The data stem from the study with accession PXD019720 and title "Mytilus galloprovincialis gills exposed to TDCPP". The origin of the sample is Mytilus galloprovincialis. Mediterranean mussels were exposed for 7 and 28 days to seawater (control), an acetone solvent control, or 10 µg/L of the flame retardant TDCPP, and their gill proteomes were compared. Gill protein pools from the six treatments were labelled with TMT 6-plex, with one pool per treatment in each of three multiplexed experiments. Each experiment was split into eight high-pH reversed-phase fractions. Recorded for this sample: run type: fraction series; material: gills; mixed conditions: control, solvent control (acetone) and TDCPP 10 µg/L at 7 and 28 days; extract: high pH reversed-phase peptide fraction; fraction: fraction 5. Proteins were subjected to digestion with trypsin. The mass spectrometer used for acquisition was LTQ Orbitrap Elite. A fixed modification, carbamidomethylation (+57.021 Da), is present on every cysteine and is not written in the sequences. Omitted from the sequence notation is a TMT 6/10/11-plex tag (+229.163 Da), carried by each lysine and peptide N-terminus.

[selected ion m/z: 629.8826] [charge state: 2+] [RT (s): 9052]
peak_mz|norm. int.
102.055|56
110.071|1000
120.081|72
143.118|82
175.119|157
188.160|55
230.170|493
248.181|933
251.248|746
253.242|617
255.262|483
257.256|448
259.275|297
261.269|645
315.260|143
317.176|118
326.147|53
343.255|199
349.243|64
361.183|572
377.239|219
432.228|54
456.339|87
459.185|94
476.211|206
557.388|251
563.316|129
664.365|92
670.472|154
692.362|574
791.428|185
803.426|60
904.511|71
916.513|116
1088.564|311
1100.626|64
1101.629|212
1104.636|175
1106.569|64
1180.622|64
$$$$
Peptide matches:
- ILTLIN(+0.98)GER (confident, 99%)
Chemical formula: C53[13C]4H100N13[15N]O17; Theoretical neutral mass: 1257.7495 Da; Precursor error: +0.9 ppm; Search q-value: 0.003; Measured neutral mass: 1257.751 Da
Interpreted peaks: [(102.06, "E immonium"), (175.12, "y1"), (230.17, "intact tag"), (315.26, "a1"), (343.26, "b1"), (361.18, "y3"), (456.34, "b2"), (459.19, "y4-NH3"), (476.21, "y4"), (557.39, "b3"), (670.47, "b4"), (803.43, "y7"), (916.51, "y8")]